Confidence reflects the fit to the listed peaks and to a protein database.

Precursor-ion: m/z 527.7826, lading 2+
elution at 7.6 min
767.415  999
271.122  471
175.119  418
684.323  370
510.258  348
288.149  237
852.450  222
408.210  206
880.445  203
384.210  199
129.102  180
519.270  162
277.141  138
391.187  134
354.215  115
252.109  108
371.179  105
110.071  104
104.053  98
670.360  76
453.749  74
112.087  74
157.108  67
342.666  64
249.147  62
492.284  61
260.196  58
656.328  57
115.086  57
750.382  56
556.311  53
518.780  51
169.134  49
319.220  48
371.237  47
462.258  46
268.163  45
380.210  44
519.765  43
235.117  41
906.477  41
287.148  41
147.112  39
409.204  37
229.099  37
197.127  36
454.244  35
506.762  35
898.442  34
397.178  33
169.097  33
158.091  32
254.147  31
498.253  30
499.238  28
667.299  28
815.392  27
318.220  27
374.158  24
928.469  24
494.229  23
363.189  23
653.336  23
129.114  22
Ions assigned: immonium M (104.053), immonium R-NH3 (112.087), immonium R (129.114), y1-H2O+ (157.108), y1-NH3+ (158.091), internal-PV-CO (169.134), y1+ (175.119), internal-PV (197.127), b2-NH3+ (271.122), b2+ (288.149), b6++ (342.666), y3-NH3+ (354.215), y3+ (371.237), y7++ (384.210), b7++ (391.187), y8-NH3++ (453.749), y8++ (462.258), b4+ (499.238), parent-H2O++ (518.780), parent-NH3++ (519.270), y5+ (556.311), y6-NH3+ (653.336), a6+ (656.328), b6-NH3+ (667.299), y6+ (670.360), b6+ (684.323), y7-NH3+ (750.382), y7+ (767.415), a8+ (852.450), b8+ (880.445), y8-NH3+ (906.477)
Sequences that fit:
  MRPNGQPVR - 99%
Molecular formula: C43H75N17O12S | Calculated monoisotopic mass: 1053.5502 Da | Precursor error: +0.4 ppm | Bond coverage: 7 of 8 | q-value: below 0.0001 | From protein: Beta-lactamase domain protein (Amuc_1883, B2UN86) | Residues: 378-386 | Precursor neutral mass: 1053.551 Da | Stretches of unproven order: G5-Q6

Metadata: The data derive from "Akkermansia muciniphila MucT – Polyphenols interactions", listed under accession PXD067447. Sampled organism(s): Akkermansia muciniphila ATCC BAA-835. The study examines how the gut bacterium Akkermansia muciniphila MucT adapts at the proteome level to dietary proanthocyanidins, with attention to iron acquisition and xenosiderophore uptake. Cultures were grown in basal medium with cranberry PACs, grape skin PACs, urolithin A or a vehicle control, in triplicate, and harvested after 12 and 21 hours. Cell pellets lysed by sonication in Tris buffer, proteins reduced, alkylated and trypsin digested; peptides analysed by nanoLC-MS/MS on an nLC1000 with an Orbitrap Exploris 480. Conditions of this sample: strain: MucT (ATCC BAA-835); material: cells; medium: basal medium; treatment: vehicle control; time: 21 h. Digestion of the proteins employed trypsin. The mass spectrometer used was Orbitrap Exploris 480, with HCD as the fragmentation method.